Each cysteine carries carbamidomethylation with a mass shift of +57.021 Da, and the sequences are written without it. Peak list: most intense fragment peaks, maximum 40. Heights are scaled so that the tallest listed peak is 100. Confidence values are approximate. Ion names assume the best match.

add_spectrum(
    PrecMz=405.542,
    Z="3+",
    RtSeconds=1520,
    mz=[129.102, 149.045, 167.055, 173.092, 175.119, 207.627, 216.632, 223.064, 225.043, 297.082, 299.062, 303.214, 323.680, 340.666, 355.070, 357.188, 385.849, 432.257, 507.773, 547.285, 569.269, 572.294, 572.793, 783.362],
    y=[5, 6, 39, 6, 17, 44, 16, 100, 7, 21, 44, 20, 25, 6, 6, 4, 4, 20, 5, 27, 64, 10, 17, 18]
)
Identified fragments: 175.119 y1 | 303.214 y2 | 432.257 y3 | 216.632 y3++ | 547.285 y4 | 323.680 y5++ | 507.773 y8++ | 572.294 y9++ | 357.188 b3 | 569.269 b5 | 783.362 b7 | 207.627 y3-H2O++ | 173.092 a2
Likeliest peptide: AERPDVDEKR, probability 0.99
Modifications: none
Formula: C49H83N17O19
Theoretical neutral mass: 1213.6051 Da
Explained intensity: 52%
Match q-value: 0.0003
Protein match: Cytoplasmic dynein 1 heavy chain 1 (DYNC1H1, Q14204)
Taxon: Homo sapiens
Order taken from the database: P4-D5

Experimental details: Organism: Homo sapiens. The sample: strain: NCI-H1975; material: cell lysate immunoprecipitate; extract: anti-V5 immunoprecipitation, in-gel digest. The peptides result from digestion with trypsin. Ion dissociation was performed by HCD.